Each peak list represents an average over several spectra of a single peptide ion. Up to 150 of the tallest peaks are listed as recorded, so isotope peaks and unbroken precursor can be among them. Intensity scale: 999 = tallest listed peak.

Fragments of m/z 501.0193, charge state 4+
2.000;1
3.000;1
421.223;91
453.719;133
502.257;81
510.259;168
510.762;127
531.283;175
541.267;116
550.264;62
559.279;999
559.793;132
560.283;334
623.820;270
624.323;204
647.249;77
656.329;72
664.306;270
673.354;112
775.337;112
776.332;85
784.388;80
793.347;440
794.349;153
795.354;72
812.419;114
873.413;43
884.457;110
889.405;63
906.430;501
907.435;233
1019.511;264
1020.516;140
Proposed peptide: VPASFGPVGAVLLENEHHK, 0.99
PTMs: none
Elemental formula: C91H141N25O26
Peaks accounted for: 421.223: y3 | 453.719: y7^2+ | 510.259: y8^2+ | 510.762: y8^2+ M+1 | 531.283: a6 | 541.267: b6-H2O | 550.264: y4 | 559.279: b6 | 559.793: y9^2+ | 560.283: b6 M+1 | 623.820: y11^2+ | 624.323: y11^2+ M+1 | 656.329: b7 | 664.306: y5 | 673.354: y12^2+ | 775.337: y6-H2O | 776.332: y6-H2O M+1 | 793.347: y6 | 794.349: y6 M+1 | 795.354: y6 M+2 | 812.419: b9 | 889.405: y7-NH3 | 906.430: y7 | 907.435: y7 M+1 | 1019.511: y8 | 1020.516: y8 M+1

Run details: Species of origin: Zea mays. Ion dissociation was performed by CID.